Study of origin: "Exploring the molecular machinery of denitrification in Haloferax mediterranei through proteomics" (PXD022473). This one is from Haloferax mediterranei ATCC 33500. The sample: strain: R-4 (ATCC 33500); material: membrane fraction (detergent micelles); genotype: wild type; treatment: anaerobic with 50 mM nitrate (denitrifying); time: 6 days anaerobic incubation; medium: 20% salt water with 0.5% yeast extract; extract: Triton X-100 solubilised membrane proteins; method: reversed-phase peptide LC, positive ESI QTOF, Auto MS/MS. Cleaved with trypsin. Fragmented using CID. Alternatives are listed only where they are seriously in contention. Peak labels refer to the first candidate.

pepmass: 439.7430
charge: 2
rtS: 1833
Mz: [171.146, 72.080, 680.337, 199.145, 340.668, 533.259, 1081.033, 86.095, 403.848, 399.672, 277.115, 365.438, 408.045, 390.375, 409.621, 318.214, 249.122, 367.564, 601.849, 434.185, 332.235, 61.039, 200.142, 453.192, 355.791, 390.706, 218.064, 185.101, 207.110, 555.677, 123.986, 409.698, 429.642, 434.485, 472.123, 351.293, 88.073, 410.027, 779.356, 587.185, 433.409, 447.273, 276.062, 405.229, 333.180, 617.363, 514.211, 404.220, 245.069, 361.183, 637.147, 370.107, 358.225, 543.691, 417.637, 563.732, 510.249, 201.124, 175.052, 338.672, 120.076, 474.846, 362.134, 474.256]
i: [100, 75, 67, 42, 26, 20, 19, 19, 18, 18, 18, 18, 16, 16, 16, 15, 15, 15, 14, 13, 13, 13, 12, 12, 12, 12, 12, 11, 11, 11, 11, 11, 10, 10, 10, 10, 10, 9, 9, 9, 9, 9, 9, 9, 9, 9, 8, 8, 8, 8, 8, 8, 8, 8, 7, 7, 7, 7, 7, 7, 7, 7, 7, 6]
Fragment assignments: {"y3": 333.180, "y4": 404.220, "y5": 533.259, "y6": 680.337, "y6^2": 340.668, "b2": 199.145, "a2": 171.146, "a3": 318.214, "imm(V)": 72.080, "imm(F)": 120.076}
Peptide: VVFEAASR, probability 0.90
Modified residues: none
Formula: C39H63N11O12
Monoisotopic mass: 877.4658 Da
Precursor mass error: +6.5 ppm
Intensity explained: 38%
Bonds covered: 4 of 7
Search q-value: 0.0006
From protein: Epimerase (HFX_0842, I3R2V3)
Residues: 144-151